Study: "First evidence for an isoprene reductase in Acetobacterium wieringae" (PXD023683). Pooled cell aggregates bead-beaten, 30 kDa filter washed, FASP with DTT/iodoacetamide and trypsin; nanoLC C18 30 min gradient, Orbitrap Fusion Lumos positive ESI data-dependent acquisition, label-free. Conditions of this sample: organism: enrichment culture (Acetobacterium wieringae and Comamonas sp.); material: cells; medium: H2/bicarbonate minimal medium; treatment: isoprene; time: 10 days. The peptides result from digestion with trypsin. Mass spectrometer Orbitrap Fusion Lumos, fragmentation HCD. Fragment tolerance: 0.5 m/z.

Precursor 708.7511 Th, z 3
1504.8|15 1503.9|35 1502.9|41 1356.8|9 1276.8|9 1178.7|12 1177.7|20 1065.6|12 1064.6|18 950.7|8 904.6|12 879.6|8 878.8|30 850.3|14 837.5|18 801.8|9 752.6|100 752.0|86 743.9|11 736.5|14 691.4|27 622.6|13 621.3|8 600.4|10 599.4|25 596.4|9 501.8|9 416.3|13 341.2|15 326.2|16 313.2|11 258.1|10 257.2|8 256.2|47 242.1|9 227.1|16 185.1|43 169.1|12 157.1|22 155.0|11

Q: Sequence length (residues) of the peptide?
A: Number of residues: 20.

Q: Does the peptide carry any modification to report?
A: Negative.

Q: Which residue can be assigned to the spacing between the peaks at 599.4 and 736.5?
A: The step is 137.1; histidine (H) has residue mass 137.1 and matches it.

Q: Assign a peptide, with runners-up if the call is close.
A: LAAIGPVPEVLNLTHPELIK
Est. probability: 99%

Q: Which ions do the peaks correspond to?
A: 157.1 a2; 185.1 b2; 242.1 y2-H2O; 256.2 b3; 341.2 a4; 501.8 y13³⁺; 599.4 y5; 600.4 y5 isotope; 691.4 a8; 736.5 y6; 752.0 y13²⁺; 801.8 y14²⁺; 837.5 y7; 850.3 y15²⁺; 878.8 y16²⁺; 950.7 y8; 1064.6 y9; 1065.6 y9 isotope; 1177.7 y10; 1178.7 y10 isotope; 1276.8 y11; 1502.9 y13; 1503.9 y13 isotope

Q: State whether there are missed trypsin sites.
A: None were missed.

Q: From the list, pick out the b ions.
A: b2 and b3.

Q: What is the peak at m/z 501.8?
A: The m/z 501.8 peak is y13³⁺, meaning the last 13 residues (PEVLNLTHPELIK), charge 3+.